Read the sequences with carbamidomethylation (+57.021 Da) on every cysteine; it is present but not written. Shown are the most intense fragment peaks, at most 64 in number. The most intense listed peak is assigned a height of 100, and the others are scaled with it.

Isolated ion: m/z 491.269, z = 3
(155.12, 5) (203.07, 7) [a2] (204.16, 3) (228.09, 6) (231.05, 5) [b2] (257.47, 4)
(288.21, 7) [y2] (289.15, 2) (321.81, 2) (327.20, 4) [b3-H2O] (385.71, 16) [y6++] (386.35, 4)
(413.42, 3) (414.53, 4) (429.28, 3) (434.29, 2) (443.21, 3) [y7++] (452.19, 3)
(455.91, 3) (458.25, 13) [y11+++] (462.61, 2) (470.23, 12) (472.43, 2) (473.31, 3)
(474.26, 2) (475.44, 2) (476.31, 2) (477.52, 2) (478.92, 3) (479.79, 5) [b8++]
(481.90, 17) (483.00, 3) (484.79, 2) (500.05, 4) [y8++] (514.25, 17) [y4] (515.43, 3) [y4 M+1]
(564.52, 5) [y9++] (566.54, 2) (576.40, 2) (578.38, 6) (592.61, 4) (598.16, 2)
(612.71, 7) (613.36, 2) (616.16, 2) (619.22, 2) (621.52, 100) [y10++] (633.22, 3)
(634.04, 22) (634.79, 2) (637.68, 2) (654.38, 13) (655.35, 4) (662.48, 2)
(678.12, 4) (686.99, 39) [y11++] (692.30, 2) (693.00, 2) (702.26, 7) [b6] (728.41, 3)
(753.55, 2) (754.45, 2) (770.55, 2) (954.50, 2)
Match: VMNEIDKKPELR - 0.99
Theoretical neutral mass: 1470.7864 Da | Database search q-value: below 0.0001 | Source protein: Cyclic-di-AMP phosphodiesterase (NWMN_0013, A0A0H3K601) | Location: 384-395 | Observed mass: 1470.785 Da

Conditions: The sample is from Staphylococcus aureus subsp. aureus str. Newman. Experimental condition: strain: Newman; material: cells; medium: chemically defined medium without methionine; treatment: methionine addition after methionine deprivation; dose: 10 mM methionine; time: 240 min after methionine addition; method: Orbitrap Elite, label-free. The protease used was trypsin. The fragments were produced by CID. Fragment tolerance: 0.5 m/z.